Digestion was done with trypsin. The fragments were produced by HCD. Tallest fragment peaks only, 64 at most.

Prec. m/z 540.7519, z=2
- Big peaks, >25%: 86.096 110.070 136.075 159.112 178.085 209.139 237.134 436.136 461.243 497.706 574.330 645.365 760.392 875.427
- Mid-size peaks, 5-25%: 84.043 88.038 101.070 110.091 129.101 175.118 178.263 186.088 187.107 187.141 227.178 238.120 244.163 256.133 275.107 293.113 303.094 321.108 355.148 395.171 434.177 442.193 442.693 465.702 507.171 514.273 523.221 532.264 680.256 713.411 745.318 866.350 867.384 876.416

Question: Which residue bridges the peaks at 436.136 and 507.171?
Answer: Measured gap 71.035 versus residue mass 71.037: a match to alanine (A).

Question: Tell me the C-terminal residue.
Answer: R, that is, arginine.

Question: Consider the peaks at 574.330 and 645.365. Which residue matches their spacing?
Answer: Here the gap is 71.035, a match for alanine (A) with its residue mass of 71.037.

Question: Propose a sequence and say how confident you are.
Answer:
#1 (+42.01)-YDDALNATR | 0.90

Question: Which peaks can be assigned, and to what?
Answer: 86.096 [imm. L/I] | 88.038 [imm. D] | 136.075 [imm. Y] | 175.118 [y1] | 178.085 [a1] | 186.088 [internal NA] | 293.113 [a2] | 303.094 [b2-H2O] | 321.108 [b2] | 436.136 [b3] | 461.243 [y4] | 507.171 [b4] | 574.330 [y5] | 645.365 [y6] | 760.392 [y7] | 875.427 [y8]

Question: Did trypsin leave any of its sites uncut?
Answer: Zero missed sites.

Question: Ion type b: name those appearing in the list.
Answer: b2, b3 and b4.

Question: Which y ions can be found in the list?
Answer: y1, y4, y5, y6, y7 and y8.

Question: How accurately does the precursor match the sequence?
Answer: The m/z calculates to 540.7515, so the error is +0.8 ppm.